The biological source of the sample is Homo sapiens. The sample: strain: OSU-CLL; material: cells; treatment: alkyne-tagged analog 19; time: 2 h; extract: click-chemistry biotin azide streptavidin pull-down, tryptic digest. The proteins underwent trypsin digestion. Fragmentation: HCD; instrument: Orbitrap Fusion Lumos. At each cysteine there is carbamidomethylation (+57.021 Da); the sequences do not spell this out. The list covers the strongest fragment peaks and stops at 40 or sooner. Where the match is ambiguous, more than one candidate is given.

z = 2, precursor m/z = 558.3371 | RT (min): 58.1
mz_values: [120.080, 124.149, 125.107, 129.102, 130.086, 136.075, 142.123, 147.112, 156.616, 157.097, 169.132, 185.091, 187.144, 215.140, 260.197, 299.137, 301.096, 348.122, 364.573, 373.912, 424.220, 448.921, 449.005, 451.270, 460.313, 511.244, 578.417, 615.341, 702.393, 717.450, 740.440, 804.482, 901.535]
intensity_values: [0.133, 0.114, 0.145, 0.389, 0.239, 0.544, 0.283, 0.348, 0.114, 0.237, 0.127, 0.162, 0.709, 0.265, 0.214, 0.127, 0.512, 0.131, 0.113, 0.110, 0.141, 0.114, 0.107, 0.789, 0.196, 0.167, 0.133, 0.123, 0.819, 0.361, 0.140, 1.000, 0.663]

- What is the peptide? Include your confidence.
  LTPSGSISLIK
Est. probability: 99%

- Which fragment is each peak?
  {"y1-H2O": 129.102, "y1-NH3": 130.086, "y1": 147.112, "internal-PS-CO": 157.097, "internal-PS": 185.091, "a2": 187.144, "b2": 215.140, "y2": 260.197, "y9++": 451.270, "y4": 460.313, "y7": 717.450, "y8": 804.482, "y9": 901.535}

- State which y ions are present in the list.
  y1, y2, y4, y7, y8 and y9.

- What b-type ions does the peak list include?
  b2.

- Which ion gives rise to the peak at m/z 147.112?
  mz=147.112; ion=y1; description=the last residue (K), charge 1+